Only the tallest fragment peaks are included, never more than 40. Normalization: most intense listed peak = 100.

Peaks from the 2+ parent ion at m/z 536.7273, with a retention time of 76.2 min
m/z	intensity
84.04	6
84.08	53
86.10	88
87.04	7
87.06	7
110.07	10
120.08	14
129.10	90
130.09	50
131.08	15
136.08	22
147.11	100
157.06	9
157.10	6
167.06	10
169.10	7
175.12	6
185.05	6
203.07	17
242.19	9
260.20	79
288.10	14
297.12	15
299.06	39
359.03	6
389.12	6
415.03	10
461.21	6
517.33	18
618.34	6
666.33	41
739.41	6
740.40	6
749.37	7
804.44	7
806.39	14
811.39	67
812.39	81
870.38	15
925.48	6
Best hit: SN[Deamidated]GM[Oxidation]C[Methylthio]GSIIK
How sure: 0.98
PTMs: deamidation on N2, oxidation on M4 and methylthio (MMTS) blocking on C5; Bonds covered: 5 of 9; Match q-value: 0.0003; Source protein: Glutamate--tRNA ligase, cytoplasmic (GUS1, P46655); Protein positions: 130-139; Protein's organism: Saccharomyces cerevisiae; Observed mass: 1071.440 Da; Residues whose order the peaks leave open: S1-N2, G3-M4, G6-I8
Fragment annotation:
84.04	6	none
84.08	53	Imm-K-NH3
86.10	88	Imm-L/I
87.04	7	none
87.06	7	none
110.07	10	none
120.08	14	none
129.10	90	y1-H2O
130.09	50	y1-NH3
131.08	15	none
136.08	22	none
147.11	100	y1
157.06	9	none
157.10	6	none
167.06	10	none
169.10	7	none
175.12	6	none
185.05	6	b2-H2O
203.07	17	b2
242.19	9	y2-H2O
260.20	79	y2
288.10	14	none
297.12	15	none
299.06	39	none
359.03	6	none
389.12	6	none
415.03	10	none
461.21	6	none
517.33	18	y5
618.34	6	none
666.33	41	y6
739.41	6	none
740.40	6	none
749.37	7	y7-CH4SO
804.44	7	none
806.39	14	y8-CH4SO
811.39	67	none
812.39	81	none
870.38	15	y8
925.48	6	none

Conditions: The sample analysed here came from Saccharomyces cerevisiae. Recorded for this sample: material: whole cell lysate, affinity pulldown eluate; medium: YPD; time: mid-exponential phase. The protein sample was treated with trypsin for digestion. These spectra were measured on Q Exactive.